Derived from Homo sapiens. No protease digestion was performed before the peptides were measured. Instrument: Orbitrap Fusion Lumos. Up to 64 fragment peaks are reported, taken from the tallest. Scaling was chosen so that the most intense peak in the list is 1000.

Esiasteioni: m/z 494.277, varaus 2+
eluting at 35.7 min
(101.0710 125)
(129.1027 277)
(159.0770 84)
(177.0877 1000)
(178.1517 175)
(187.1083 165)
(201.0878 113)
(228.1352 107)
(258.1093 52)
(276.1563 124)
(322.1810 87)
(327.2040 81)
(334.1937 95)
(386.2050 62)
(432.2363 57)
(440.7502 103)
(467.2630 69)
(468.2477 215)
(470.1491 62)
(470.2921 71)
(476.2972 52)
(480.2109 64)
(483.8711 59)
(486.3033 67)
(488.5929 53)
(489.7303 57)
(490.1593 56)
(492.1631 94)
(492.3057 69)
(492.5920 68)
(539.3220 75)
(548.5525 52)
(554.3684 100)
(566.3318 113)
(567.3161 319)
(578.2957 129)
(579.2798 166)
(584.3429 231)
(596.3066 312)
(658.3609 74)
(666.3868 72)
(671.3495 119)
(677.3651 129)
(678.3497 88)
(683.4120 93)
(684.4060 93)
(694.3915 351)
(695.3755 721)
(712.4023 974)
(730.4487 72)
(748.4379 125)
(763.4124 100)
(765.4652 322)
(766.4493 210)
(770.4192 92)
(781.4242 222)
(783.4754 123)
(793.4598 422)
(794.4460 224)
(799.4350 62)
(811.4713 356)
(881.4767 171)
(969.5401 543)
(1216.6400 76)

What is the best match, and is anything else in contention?
QEKVVQVSA (near certain, 99%)

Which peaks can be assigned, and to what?
- y2, 177.09
- y3, 276.16
- y7, 730.45
- b2, 258.11
- b3, 386.21
- b5, 584.34
- b6, 712.40
- b7, 811.47
- y2-H2O, 159.08
- b4-H2O, 467.26
- b4-NH3, 468.25
- b5-H2O, 566.33
- b5-NH3, 567.32
- b6-H2O, 694.39
- b6-NH3, 695.38
- b7-H2O, 793.46
- b7-NH3, 794.45
- b8-NH3, 881.48
- b8-H2O²⁺, 440.75
- a1, 101.07
- a6, 684.41
- a7, 783.48
- internal-VS, 187.11
- internal-VQ, 228.14
- internal-VVQ, 327.20

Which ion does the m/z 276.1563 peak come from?
The ion observed at m/z 276.1563 is y3. It represents the last 3 residues (VSA), charge 1+.

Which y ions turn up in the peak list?
y2, y3 and y7.